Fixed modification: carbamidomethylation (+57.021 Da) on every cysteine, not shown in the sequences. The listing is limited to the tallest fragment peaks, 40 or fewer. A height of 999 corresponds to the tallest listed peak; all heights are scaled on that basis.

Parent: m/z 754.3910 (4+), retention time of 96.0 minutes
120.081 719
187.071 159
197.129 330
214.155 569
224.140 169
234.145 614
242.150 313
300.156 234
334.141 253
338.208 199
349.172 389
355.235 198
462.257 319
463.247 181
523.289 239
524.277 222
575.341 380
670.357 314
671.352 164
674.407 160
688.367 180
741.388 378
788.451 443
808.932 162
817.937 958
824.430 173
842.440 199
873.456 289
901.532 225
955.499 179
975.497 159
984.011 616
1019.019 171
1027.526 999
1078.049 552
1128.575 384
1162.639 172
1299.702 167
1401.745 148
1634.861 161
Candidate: QLIGEFATTSGFQPHTHNFLNVLIDSK, 0.99
Modified residues: none; Molecular formula: C137H208N36O41; Precursor mass error: +1.7 ppm; Intensity explained: 92%; Cleavages seen: 18 of 26; Neutral mass: 3013.535 Da; Order not fixed by the main ion series: Q1-L2, G4-F6, F12-Q13, P14-T16, N18-F19, S26-K27
Fragment annotation:
120.081 719 F immonium
187.071 159 int. GE
197.129 330 n/a
214.155 569 a2
224.140 169 b2-18
234.145 614 y2
242.150 313 b2
300.156 234 int. IGE
334.141 253 int. GEF
338.208 199 b3-17
349.172 389 y3
355.235 198 b3
462.257 319 y4
463.247 181 n/a
523.289 239 b5-18
524.277 222 b5-17
575.341 380 y5
670.357 314 b6-18
671.352 164 n/a
674.407 160 y6
688.367 180 b6
741.388 378 b7-18
788.451 443 y7
808.932 162 y14-18^2
817.937 958 y14^2
824.430 173 n/a
842.440 199 b8-18
873.456 289 y15-17^2
901.532 225 y8
955.499 179 y16^2
975.497 159 y17-17^2
984.011 616 y17^2
1019.019 171 y18-17^2
1027.526 999 y18^2
1078.049 552 y19^2
1128.575 384 y20^2
1162.639 172 y10
1299.702 167 y11
1401.745 148 n/a
1634.861 161 y14

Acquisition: Taxon: Lathyrus oleraceus. Experimental condition: material: chloroplast membrane fraction; extract: sucrose gradient membrane fraction, in-gel tryptic digest. The proteins had been digested by trypsin. Acquisition was done on Orbitrap Eclipse.